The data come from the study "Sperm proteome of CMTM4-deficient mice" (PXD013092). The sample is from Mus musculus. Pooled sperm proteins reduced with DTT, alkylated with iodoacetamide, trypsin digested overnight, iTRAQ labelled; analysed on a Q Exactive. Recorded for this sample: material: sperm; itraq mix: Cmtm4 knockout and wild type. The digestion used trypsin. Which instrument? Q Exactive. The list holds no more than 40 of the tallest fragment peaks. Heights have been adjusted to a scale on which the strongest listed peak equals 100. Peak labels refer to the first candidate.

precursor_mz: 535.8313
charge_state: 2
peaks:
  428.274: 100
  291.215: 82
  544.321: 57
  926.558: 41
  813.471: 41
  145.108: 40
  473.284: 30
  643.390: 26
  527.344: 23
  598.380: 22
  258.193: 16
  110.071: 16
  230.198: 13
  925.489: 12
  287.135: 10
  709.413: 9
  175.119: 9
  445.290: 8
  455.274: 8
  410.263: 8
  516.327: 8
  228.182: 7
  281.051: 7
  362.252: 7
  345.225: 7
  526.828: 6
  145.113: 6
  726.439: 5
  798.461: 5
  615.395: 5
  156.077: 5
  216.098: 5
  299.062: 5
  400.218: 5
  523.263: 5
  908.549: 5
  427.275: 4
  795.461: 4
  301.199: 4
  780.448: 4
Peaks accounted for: 291.215 is y1 +K(+144.10); 428.274 is y2 +H; 527.344 is y3 +V; 598.380 is y4 +A; 726.439 is y5 +Q; 813.471 is y6 +S; 258.193 is b1 +(+144.10)-L; 345.225 is b2 +S; 473.284 is b3 +Q; 544.321 is b4 +A; 643.390 is b5 +V; 780.448 is b6 +H; 410.263 is y2-H2O; 709.413 is y5-NH3; 795.461 is y6-H2O; 455.274 is b3-H2O; 230.198 is a1; 445.290 is a3; 516.327 is a4; 615.395 is a5; 526.828 is precursor-H2O++; 216.098 is internal-SQ; 287.135 is internal-SQA; 110.071 is immonium H; 145.108 is cleaved tag
What it could be:
- (+144.10)-LSQAVHK(+144.10) (confidence 99%)
Modifications: an iTRAQ 4-plex tag on the N-terminus and an iTRAQ 4-plex tag on K7
Formula: C42[13C]6H83N13[15N]2O12
Calculated mass: 1069.6488 Da
Explained intensity: 81%
Cleavages seen: 6 of 6
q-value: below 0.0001
Observed mass: 1069.648 Da